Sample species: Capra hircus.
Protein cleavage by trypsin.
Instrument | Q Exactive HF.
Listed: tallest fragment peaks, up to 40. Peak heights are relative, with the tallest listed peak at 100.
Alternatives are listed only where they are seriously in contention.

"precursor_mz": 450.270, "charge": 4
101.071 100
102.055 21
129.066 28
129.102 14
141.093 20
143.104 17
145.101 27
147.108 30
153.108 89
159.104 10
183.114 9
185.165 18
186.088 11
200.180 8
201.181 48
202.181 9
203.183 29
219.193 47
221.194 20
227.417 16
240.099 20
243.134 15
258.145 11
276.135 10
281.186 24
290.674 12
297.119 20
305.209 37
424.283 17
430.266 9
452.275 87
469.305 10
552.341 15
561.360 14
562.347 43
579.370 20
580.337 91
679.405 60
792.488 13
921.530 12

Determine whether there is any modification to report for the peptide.
Yes. Modification entry: an iTRAQ 8-plex tag on the N-terminus and an iTRAQ 8-plex tag on K10.

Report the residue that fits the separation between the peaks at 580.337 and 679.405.
Observed difference: 99.068. Matching residue: valine (V). Residue mass: 99.068.

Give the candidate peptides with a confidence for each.
1) [+304.2054]-FQVLEQGLQK[+304.2054] (confidence 0.99)

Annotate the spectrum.
101.071 immonium Q, 580.337 b2, 452.275 b1, 679.405 b3, 562.347 y2-NH3, 305.209 whole tag, 102.055 immonium E, 579.370 y2, 424.283 a1, 552.341 a2, 561.360 y2-H2O, 792.488 b4, 921.530 b5

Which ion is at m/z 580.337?
m/z 580.337 is b2: the first 2 residues (FQ), charge 1+.

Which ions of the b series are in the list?
b1, b2, b3, b4 and b5.

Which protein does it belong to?
Olfactomedin like 1 (OLFML1, A0A452FXE3), residues 39 to 48.

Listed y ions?
y2.